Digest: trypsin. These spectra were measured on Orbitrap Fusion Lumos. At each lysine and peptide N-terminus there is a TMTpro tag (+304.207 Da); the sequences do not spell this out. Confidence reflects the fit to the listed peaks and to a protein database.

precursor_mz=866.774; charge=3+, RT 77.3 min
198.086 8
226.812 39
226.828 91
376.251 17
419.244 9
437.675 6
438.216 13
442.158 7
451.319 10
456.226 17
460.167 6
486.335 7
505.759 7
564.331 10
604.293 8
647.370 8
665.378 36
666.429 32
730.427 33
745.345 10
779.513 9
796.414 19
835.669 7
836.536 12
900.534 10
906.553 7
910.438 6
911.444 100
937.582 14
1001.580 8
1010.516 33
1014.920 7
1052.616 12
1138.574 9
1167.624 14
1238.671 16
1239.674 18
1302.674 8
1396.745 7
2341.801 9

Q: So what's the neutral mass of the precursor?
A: Multiplying (m/z − 1.00728) by 3 gives a neutral mass of 2597.300 Da.

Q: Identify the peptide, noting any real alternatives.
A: ASTTMDVQSAADDTGLPM[+15.9949]LVVR - almost certain

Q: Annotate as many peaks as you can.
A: {"911.444": "b(6)", "665.378": "b(4)", "1010.516": "b(7)", "730.427": "y(6)", "666.429": "y(6)-CH4SO", "796.414": "b(5)", "1239.674": "y(12)-CH4SO M+1", "376.251": "b(1)", "1238.671": "y(12)-CH4SO", "937.582": "y(9)-CH4SO", "836.536": "y(8)-CH4SO", "564.331": "b(3)", "900.534": "y(8)", "779.513": "y(7)-CH4SO", "1138.574": "b(8)", "1001.580": "y(9)", "1302.674": "y(12)", "647.370": "b(4)-H2O", "1396.745": "y(14)-CH4SO", "486.335": "y(4)"}

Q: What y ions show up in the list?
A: y4, y6, y8, y9 and y12.